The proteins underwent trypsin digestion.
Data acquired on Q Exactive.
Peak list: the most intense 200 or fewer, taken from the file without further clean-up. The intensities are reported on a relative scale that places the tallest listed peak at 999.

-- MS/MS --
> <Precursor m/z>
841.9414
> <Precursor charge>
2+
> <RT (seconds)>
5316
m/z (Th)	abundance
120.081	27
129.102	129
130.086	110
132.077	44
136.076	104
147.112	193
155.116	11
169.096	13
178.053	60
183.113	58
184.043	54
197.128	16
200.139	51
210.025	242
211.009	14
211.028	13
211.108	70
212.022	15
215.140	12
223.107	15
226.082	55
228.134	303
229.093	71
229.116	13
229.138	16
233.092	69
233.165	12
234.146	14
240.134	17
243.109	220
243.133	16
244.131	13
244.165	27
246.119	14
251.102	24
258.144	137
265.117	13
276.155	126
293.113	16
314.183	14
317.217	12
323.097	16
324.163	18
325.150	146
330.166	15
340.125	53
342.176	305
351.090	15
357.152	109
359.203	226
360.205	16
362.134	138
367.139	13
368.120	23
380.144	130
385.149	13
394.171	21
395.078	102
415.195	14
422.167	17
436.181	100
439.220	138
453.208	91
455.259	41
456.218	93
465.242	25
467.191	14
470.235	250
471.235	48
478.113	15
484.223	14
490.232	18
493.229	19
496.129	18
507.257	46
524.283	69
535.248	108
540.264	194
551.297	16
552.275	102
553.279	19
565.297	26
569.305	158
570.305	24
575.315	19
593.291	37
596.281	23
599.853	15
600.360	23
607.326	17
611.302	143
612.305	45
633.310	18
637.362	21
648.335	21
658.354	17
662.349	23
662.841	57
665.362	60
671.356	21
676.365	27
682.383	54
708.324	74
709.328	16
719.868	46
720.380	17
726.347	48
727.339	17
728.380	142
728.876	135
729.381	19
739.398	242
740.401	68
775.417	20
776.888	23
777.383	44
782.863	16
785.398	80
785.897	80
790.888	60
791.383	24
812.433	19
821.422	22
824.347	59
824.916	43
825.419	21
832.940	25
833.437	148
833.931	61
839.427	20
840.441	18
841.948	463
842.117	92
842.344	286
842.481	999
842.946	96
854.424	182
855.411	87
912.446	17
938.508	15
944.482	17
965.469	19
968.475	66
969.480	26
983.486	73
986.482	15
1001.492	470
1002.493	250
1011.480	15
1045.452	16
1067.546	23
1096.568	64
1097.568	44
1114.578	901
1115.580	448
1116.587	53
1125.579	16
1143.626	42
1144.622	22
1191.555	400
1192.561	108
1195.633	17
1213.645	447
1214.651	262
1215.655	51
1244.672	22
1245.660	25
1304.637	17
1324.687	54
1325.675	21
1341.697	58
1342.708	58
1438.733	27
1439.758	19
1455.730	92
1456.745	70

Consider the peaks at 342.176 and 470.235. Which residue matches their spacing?
Delta = 128.059; match: glutamine (Q) (residue mass 128.059).

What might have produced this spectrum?
* LNNQVLFDKATYEK - near certain, 99%

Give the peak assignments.
120.081 [imm(F)], 129.102 [y1-H2O], 130.086 [y1-NH3], 136.076 [imm(Y)], 147.112 [y1], 200.139 [a2], 211.108 [b2-NH3], 228.134 [b2], 229.093 [internal-NN], 229.138 [b2 13C], 243.109 [internal-NQ], 244.131 [internal-DK], 258.144 [y2-H2O], 265.117 [internal-TY], 276.155 [y2], 293.113 [internal-YE], 314.183 [a3], 324.163 [b3-H2O], 325.150 [b3-NH3], 342.176 [b3], 357.152 [internal-NNQ], 439.220 [y3], 453.208 [b4-NH3], 455.259 [internal-NQVL], 456.218 [internal-NNQV], 470.235 [b4], 471.235 [b4 13C], 540.264 [y4], 551.297 [b5-H2O], 552.275 [b5-NH3], 553.279 [b5-NH3 13C], 569.305 [b5], 570.305 [b5 13C], 593.291 [y5-H2O], 607.326 [y10^2], 611.302 [y5], 612.305 [y5 13C], 662.349 [y11-H2O^2], 662.841 [y11-NH3^2], 665.362 [b6-NH3], 671.356 [y11^2], 682.383 [b6], 719.868 [y12-NH3^2], 728.380 [y12^2], 728.876 [y12^2 13C], 729.381 [y12^2 13C2], 739.398 [y6], 740.401 [y6 13C], 776.888 [y13-NH3^2], 785.398 [y13^2], 785.897 [y13^2 13C], 812.433 [b7-NH3], 832.940 [precursor-H2O^2], 854.424 [y7], 944.482 [b8], 983.486 [y8-H2O], 1001.492 [y8], 1002.493 [y8 13C], 1096.568 [y9-H2O], 1097.568 [y9-H2O 13C], 1114.578 [y9], 1115.580 [y9 13C], 1116.587 [y9 13C2], 1195.633 [y10-H2O], 1213.645 [y10], 1214.651 [y10 13C], 1215.655 [y10 13C2], 1244.672 [b11], 1324.687 [y11-NH3], 1341.697 [y11], 1342.708 [y11 13C]

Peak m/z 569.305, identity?
The ion b5 gives the peak at m/z 569.305; it corresponds to the first 5 residues (LNNQV), charge 1+.

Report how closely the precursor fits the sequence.
Computed m/z 841.9410, giving +0.4 ppm error.

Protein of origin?
Small ribosomal subunit protein eS25 (RpS25, P48588), residues 43 to 56.